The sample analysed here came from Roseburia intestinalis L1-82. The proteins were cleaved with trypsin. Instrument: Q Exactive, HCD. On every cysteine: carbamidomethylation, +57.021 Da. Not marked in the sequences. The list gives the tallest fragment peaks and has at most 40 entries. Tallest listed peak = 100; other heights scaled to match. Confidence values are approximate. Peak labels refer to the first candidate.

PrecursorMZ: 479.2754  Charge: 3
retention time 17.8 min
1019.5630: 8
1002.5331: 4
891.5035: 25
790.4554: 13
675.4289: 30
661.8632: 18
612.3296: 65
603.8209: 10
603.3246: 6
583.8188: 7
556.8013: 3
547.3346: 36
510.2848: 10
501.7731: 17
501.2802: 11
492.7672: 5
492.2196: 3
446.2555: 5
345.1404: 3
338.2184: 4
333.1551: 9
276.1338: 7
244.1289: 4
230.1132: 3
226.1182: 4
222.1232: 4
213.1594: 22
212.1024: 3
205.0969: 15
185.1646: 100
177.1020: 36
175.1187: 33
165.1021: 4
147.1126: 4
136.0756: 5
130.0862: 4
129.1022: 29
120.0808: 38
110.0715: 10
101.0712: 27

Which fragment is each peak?
ion	m/z
y1 +R	175.1187
y4 +PFK	547.3346
y5 +K	675.4289
y5²⁺	338.2184
y6 +D	790.4554
y7 +T	891.5035
y7²⁺	446.2555
y8 +Q	1019.5630
y8²⁺	510.2848
y9²⁺ +F	583.8188
y10²⁺ +G	612.3296
y11²⁺ +V	661.8632
b2 +IV	213.1594
y8-NH3	1002.5331
y8-H2O²⁺	501.2802
y8-NH3²⁺	501.7731
y10-H2O²⁺	603.3246
y10-NH3²⁺	603.8209
a2	185.1646
int GF-CO	177.1020
int GF	205.0969
int QT-H2O	212.1024
int QT	230.1132
int DK	244.1289
int FQ	276.1338
int GFQ	333.1551
int QTD	345.1404
immonium Q	101.0712
immonium F	120.0808

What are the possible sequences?
IVGFQTDKPFKR [99%]

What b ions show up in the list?
b2.

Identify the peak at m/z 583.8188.
Identity of m/z 583.8188: y9²⁺ - the last 9 residues (FQTDKPFKR), charge 2+.

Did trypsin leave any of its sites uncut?
It contains 1, located after K11.